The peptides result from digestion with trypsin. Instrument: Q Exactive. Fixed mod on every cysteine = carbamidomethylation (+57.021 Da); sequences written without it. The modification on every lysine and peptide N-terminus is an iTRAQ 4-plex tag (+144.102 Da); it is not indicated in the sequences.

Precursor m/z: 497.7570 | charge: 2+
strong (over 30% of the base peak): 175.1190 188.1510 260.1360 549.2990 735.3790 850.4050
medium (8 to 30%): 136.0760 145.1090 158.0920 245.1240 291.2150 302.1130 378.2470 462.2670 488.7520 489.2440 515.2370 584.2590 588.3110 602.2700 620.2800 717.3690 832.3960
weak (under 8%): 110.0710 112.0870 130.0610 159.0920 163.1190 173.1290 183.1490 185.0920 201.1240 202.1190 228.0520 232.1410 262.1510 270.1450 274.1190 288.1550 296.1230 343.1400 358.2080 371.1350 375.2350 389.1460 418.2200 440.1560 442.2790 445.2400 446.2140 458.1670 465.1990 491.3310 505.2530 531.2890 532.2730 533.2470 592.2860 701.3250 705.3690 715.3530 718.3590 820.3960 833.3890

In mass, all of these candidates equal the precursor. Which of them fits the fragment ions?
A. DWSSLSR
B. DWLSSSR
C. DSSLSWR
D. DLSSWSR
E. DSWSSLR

Choice A, DWSSLSR. How many b and y ions match? 11 for A, 7 for B, 4 for C, 5 for D and 8 for E.

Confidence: firm, 99%
Fragment annotation:
175.12: y1 +R
262.15: y2 +S
375.24: y3 +L
462.27: y4 +S
549.30: y5 +S
735.38: y6 +W
260.14: b1 +D
446.21: b2 +W
533.25: b3 +S
620.28: b4 +S
820.40: b6 +LS
158.09: y1-NH3
245.12: y2-NH3
358.21: y3-NH3
445.24: y4-NH3
531.29: y5-H2O
532.27: y5-NH3
717.37: y6-H2O
515.24: b3-H2O
602.27: b4-H2O
715.35: b5-H2O
232.14: a1
418.22: a2
505.25: a3
592.29: a4
488.75: precursor-H2O++
489.24: precursor-NH3++
173.13: internal-SL-CO
201.12: internal-SL
270.15: internal-SSL-H2O
274.12: internal-WS
288.16: internal-SSL
112.09: Imm-R-NH3
159.09: Imm-W
145.11: tag ion